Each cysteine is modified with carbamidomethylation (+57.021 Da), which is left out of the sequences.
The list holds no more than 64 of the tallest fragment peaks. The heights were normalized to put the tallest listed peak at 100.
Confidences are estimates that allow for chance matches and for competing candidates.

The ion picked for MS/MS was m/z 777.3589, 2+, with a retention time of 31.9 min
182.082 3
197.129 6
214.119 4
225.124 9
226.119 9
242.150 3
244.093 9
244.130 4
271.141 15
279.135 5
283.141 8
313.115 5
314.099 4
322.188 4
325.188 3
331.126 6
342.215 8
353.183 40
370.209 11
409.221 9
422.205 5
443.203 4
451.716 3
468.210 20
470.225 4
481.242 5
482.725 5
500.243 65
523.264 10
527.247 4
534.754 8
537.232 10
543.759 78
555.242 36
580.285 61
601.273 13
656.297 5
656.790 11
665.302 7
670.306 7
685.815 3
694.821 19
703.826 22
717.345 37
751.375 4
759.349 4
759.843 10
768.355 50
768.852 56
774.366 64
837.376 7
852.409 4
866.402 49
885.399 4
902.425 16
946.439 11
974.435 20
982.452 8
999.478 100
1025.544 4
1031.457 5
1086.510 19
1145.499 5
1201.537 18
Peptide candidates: {"(pyro)-QLQDSPQGHGNSRF": "99%"}
Elemental formula: C65H96N22O23 | Monoisotopic mass: 1552.7019 Da | Precursor mass error: +0.9 ppm | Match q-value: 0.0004 | From protein: Cubilin (CUBN, O60494) | Position in protein: 3338-3351 | Taxon: Homo sapiens | Observed mass: 1552.703 Da
Annotation:
ion	m/z
a2	197.129
b2	225.124
int(PQ)	226.119
int(LQ)	242.150
int(QD)	244.093
int(PQG)	283.141
int(QDS-H2O)	313.115
y2	322.188
a3	325.188
int(QDS)	331.126
b3	353.183
y3	409.221
y8-NH3^2+	443.203
y8^2+	451.716
b4	468.210
y9^2+	500.243
y4	523.264
a5	527.247
y10-H2O^2+	534.754
b5-H2O	537.232
y10^2+	543.759
b5	555.242
y5	580.285
y11^2+	601.273
y12-H2O^2+	656.297
y12-NH3^2+	656.790
y12^2+	665.302
b13-H2O^2+	685.815
b13^2+	694.821
y6	717.345
p-H2O^2+	768.355
p-NH3^2+	768.852
y7	774.366
b8	837.376
y8-NH3	885.399
y8	902.425
a9	946.439
b9	974.435
y9-NH3	982.452
y9	999.478
b10	1031.457
y10	1086.510
b11	1145.499
y11	1201.537

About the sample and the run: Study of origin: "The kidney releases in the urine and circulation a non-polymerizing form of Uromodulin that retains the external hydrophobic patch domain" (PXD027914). The sample material stems from Homo sapiens. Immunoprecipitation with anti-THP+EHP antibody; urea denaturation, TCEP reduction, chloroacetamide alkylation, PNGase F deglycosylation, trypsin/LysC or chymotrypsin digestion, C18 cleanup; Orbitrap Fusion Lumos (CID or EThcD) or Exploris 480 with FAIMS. Experimental condition: method: Orbitrap Fusion Lumos, chymotrypsin digest, EThcD. Proteolytic enzyme: chymotrypsin. Fragmentation method: HCD.